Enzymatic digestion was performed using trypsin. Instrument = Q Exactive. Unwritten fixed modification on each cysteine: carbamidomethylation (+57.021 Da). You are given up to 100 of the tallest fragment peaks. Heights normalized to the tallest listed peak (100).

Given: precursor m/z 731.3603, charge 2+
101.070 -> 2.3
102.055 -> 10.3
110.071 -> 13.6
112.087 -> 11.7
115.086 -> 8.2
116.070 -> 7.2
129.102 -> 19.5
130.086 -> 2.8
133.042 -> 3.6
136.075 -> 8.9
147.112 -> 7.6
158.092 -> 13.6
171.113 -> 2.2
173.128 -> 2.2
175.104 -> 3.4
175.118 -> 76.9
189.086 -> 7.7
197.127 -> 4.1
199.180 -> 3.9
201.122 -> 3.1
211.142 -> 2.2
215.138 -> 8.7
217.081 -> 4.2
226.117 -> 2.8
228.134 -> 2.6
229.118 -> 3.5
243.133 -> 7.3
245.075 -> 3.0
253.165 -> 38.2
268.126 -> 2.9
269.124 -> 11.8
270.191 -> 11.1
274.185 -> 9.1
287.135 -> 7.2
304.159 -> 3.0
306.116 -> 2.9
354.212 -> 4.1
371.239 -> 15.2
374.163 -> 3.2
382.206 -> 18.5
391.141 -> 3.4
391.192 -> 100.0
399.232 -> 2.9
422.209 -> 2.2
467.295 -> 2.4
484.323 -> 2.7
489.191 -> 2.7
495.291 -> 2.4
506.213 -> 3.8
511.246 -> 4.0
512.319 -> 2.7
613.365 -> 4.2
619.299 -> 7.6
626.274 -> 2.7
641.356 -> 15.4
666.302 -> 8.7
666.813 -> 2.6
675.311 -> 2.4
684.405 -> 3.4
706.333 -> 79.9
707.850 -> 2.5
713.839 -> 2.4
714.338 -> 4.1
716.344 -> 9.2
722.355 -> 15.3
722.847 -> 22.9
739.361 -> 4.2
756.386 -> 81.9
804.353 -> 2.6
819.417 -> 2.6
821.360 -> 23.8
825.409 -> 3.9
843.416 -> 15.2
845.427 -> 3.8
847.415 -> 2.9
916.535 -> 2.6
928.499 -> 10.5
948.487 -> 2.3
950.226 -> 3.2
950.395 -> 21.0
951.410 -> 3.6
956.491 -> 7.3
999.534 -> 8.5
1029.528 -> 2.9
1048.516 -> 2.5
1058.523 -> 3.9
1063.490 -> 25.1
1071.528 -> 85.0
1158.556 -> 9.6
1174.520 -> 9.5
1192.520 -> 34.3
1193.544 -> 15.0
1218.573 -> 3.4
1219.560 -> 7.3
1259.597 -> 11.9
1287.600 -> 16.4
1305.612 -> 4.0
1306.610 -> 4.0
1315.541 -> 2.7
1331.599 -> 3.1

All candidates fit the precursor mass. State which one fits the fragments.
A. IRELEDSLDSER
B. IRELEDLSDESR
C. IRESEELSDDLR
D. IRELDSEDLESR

(A)
Totals of matched b and y ions: 21 for A, 16 for B, 8 for C and 13 for D.

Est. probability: 0.99
Peak identities: [(391.192, "y3+"), (1071.528, "b9+"), (756.386, "b6+"), (706.333, "y6+"), (175.118, "y1+"), (253.165, "b2-NH3+"), (1192.520, "y10+"), (1063.490, "y9+"), (821.360, "y7+"), (722.847, "prec-NH3++"), (950.395, "y8+"), (382.206, "b3-NH3+"), (1287.600, "b11+"), (641.356, "b5+"), (722.355, "prec-H2O++"), (371.239, "a3+"), (843.416, "b7+"), (158.092, "y1-NH3+"), (1259.597, "a11+"), (112.087, "immonium R-NH3"), (270.191, "b2+"), (928.499, "a8+"), (102.055, "immonium E"), (1158.556, "b10+"), (1174.520, "y10-H2O+"), (215.138, "int(EL-CO)"), (666.302, "y11-NH3++"), (189.086, "int(SE-CO)"), (619.299, "y5+"), (243.133, "int(EL)"), (956.491, "b8+"), (287.135, "y2-NH3+"), (217.081, "int(SE)"), (613.365, "a5+"), (739.361, "b6-NH3+"), (825.409, "b7-H2O+"), (506.213, "y4+"), (229.118, "int(LD)"), (374.163, "y3-NH3+"), (1331.599, "y11-NH3+"), (201.122, "int(SL)"), (304.159, "y2+"), (245.075, "int(ED)"), (399.232, "b3+"), (512.319, "b4+"), (484.323, "a4+"), (489.191, "y4-NH3+"), (495.291, "b4-NH3+"), (422.209, "b7++"), (173.128, "int(SL-CO)")]